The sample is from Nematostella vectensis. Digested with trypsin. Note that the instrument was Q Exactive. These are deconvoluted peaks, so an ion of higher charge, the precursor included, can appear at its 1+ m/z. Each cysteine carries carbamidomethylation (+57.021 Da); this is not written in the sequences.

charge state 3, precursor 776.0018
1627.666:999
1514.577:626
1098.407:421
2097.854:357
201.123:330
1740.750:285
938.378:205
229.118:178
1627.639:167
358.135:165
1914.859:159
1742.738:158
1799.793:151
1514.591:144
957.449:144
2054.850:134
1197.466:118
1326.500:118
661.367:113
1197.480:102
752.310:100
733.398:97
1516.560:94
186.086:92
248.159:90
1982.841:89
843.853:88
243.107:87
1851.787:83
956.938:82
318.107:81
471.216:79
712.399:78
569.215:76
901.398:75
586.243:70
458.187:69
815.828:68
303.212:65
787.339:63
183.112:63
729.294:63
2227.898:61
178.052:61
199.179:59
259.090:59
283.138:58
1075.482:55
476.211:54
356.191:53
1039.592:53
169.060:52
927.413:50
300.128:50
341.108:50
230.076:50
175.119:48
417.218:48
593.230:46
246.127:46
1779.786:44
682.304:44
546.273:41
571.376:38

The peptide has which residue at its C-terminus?
Lysine, written K.

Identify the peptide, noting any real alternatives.
VEDNQIIGMEVCGECCERK - near certain

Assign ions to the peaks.
y2+	303.212
y5+	752.310
y7+	938.378
y8+	1098.407
y9+	1197.480
y10+	1326.500
y11++	729.294
y12+	1514.591
y13+	1627.666
y14+	1740.750
y16+	1982.841
y17+	2097.854
b2+	229.118
b4+	458.187
b5+	586.243
y15-NH3+	1851.787
b5-NH3+	569.215
b6-NH3+	682.304
a2+	201.123
internal-DN	230.076
internal-NQ	243.107
internal-NQI	356.191
internal-DNQ	358.135
internal-DNQI	471.216

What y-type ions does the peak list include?
y2, y5, y7, y8, y9, y10, y11, y12, y13, y14, y16 and y17.

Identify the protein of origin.
Uncharacterized protein (NEMVEDRAFT_v1g243872, A7SA07), residues 82 to 100.